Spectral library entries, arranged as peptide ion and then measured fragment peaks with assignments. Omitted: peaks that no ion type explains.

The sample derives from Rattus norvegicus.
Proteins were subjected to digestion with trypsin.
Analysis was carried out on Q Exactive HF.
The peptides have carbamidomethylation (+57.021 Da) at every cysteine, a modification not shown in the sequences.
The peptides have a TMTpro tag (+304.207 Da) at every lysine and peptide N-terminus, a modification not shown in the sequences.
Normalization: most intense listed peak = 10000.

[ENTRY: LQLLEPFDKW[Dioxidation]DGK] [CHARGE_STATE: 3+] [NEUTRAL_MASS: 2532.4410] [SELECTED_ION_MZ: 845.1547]
mass/charge | norm. int. | ion
120.081 | 5980 | imm F
159.092 | 573 | imm W
305.215 | 4609 | tag ion
390.304 | 1927 | a1
418.299 | 6078 | b1
451.320 | 4247 | y1
508.342 | 6153 | y2
546.358 | 6213 | b2
623.369 | 4803 | y3
631.447 | 1326 | a3
659.442 | 6350 | b3
744.532 | 673 | a4
766.404 | 697 | int(DKW[Dioxidation])
772.526 | 5768 | b4
792.460 | 797 | int(PFDK)
823.427 | 751 | y4-H2O
841.438 | 1658 | y4
873.575 | 904 | a5
901.569 | 10000 | b5
1010.529 | 1652 | int(PFDKW[Dioxidation])
1125.554 | 1534 | int(PFDKW[Dioxidation]D)
1260.719 | 2808 | b8
1273.741 | 5134 | y5
1388.767 | 1466 | y6
1614.881 | 678 | y8-H2O
1632.891 | 9851 | y8
1693.021 | 1813 | b9
1743.920 | 955 | y9-H2O
1761.940 | 2045 | y9
1875.010 | 2053 | y10
1911.089 | 1924 | b10
1988.104 | 1004 | y11
2026.118 | 2693 | b11
2098.138 | 1440 | y12-H2O
2116.165 | 1192 | y12
Match confidence: 90%

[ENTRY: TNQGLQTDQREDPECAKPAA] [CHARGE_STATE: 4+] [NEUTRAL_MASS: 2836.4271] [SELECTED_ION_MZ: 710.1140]
mass/charge | norm. int. | ion
141.102 | 2935 | int(PA-CO)
161.092 | 538 | y2
169.097 | 3655 | int(PA)
227.103 | 241 | int(PE)
258.145 | 8145 | y3
305.214 | 3206 | tag ion
406.262 | 836 | b1
502.295 | 287 | b2-H2O
504.347 | 584 | int(AK)
520.305 | 1223 | b2
529.237 | 1000 | int(DQRE)
620.368 | 299 | a3
631.337 | 279 | b3-NH3
648.364 | 1743 | b3
664.377 | 1152 | int(CAK)
688.358 | 247 | b4-NH3
690.447 | 931 | y4
705.385 | 5596 | b4
761.484 | 266 | y5
790.475 | 353 | a5
818.469 | 1737 | b5
890.472 | 2244 | int(PECAK)
946.529 | 438 | b6
1047.575 | 257 | b7
1147.609 | 312 | y8
1162.603 | 1740 | b8
1374.704 | 476 | b19++
1446.762 | 291 | b10
1575.805 | 302 | b11
1673.811 | 1140 | b12-NH3
1690.831 | 9028 | b12
1888.929 | 516 | a14
1891.910 | 474 | y14
1899.911 | 437 | b14-NH3
1916.927 | 1813 | b14
2002.954 | 322 | y15-NH3
2076.961 | 690 | b15
2119.999 | 432 | a16
2148.001 | 1158 | b16
2552.301 | 5820 | a17
2563.278 | 1083 | b17-NH3
2580.295 | 10000 | b17
Match confidence: 99%

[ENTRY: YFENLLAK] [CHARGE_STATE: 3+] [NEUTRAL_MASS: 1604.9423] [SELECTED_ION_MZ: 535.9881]
mass/charge | norm. int. | ion
120.081 | 1886 | imm F
136.076 | 262 | imm Y
157.133 | 277 | int(LA-CO)
185.128 | 143 | int(LA)
200.139 | 262 | int(NL-CO)
226.082 | 339 | int(EN-H2O)
228.134 | 103 | int(NL)
244.093 | 236 | int(EN)
277.118 | 261 | int(FE)
305.214 | 677 | tag ion
391.161 | 162 | int(FEN)
440.283 | 500 | a1
451.320 | 3516 | y1
468.278 | 3003 | b1
522.357 | 7637 | y2
587.351 | 310 | a2
615.346 | 3213 | b2
635.441 | 2356 | y3
716.394 | 464 | a3
744.389 | 4919 | b3
748.526 | 118 | y4
830.436 | 1442 | a4
840.417 | 106 | b4-H2O
858.431 | 10000 | b4
943.521 | 659 | a5
971.515 | 2119 | b5
Match confidence: 99%